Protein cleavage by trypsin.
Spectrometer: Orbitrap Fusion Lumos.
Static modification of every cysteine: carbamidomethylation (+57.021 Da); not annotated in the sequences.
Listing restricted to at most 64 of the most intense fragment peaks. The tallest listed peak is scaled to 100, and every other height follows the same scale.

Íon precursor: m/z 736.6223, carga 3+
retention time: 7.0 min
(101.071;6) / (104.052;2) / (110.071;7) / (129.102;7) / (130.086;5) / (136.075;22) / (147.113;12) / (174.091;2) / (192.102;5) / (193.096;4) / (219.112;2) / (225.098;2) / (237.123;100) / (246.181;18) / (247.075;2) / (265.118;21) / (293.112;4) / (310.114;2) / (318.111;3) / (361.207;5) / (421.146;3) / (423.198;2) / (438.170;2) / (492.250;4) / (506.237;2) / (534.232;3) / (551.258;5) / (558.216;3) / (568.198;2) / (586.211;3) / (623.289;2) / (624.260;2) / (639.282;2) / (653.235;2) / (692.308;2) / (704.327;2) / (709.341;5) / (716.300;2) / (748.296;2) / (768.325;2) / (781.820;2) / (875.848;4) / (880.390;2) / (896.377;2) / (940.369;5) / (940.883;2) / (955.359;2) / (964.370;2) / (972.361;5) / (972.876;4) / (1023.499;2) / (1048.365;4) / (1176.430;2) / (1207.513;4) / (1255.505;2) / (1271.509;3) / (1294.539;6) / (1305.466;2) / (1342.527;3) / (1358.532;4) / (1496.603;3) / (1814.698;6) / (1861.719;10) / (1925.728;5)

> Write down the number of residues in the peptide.
Residue count: 18.

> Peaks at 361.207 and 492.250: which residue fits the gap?
The step is 131.043; methionine (M) has residue mass 131.040 and matches it.

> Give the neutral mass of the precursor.
Take the m/z, subtract 1.00728, multiply what remains by 3, and you get 2206.845 Da.

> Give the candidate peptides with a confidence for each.
TYEGMMHSSCQQEM(+15.99)MDVK
Confidence in the match: probable

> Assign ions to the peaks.
ion	m/z
y1	147.113
y2	246.181
y3	361.207
y4	492.250
y5	639.282
y6	768.325
y7	896.377
y10	1271.509
y11	1358.532
y12^2	748.296
y15	1814.698
b2	265.118
y1-H2O	129.102
y1-NH3	130.086
y6-CH4SO	704.327
y10-CH4SO	1207.513
y11-CH4SO	1294.539
y12-CH4SO^2	716.300
y16-H2O	1925.728
a2	237.123
internal HS	225.098
internal MD	247.075
internal YE	293.112
internal EGM	318.111
imm Q	101.071
imm M	104.052
imm H	110.071
imm Y	136.075

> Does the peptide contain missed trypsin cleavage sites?
No site was missed.